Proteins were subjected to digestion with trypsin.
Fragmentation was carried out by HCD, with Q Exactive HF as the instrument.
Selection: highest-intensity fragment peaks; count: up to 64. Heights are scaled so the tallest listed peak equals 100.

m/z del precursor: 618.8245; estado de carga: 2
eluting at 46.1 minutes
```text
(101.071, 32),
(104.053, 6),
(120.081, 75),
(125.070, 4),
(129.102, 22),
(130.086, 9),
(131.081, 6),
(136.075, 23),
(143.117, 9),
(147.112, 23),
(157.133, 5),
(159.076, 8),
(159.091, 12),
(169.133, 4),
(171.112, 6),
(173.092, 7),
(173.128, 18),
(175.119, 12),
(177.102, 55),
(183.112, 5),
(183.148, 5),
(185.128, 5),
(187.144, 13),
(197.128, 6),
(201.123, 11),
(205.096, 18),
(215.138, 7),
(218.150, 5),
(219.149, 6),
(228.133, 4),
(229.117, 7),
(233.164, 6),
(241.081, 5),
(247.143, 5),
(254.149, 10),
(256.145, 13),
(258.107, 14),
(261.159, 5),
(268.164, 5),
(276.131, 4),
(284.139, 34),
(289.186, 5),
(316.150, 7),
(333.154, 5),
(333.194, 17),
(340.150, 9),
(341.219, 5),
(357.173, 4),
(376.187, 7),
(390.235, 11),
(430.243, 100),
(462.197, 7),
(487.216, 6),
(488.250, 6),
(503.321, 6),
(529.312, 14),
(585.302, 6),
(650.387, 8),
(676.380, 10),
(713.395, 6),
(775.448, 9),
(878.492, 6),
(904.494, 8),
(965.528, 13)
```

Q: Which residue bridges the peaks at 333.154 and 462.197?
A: Spacing 129.043 -> glutamate (E), residue mass 129.043.

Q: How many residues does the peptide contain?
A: Residue count: 10.

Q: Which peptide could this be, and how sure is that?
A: GFQEVFVPWK - 99%

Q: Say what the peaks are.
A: 147.112 (y1) | 333.194 (y2) | 430.243 (y3) | 529.312 (y4) | 676.380 (y5) | 775.448 (y6) | 904.494 (y7) | 205.096 (b2) | 333.154 (b3) | 462.197 (b4) | 129.102 (y1-H2O) | 130.086 (y1-NH3) | 177.102 (a2) | 169.133 (internal VP-CO) | 197.128 (internal VP) | 201.123 (internal EV-CO) | 219.149 (internal VF-CO) | 229.117 (internal EV) | 247.143 (internal VF) | 256.145 (internal PW-CO) | 258.107 (internal QE) | 276.131 (internal FQ) | 284.139 (internal PW) | 357.173 (internal QEV) | 376.187 (internal EVF) | 101.071 (Q immonium) | 120.081 (F immonium) | 159.091 (W immonium)

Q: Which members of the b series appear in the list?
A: b2, b3 and b4.

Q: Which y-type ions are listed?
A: y1, y2, y3, y4, y5, y6 and y7.

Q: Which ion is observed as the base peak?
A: The ion at m/z 430.243 is y3, corresponding to the last 3 residues (PWK), charge 1+.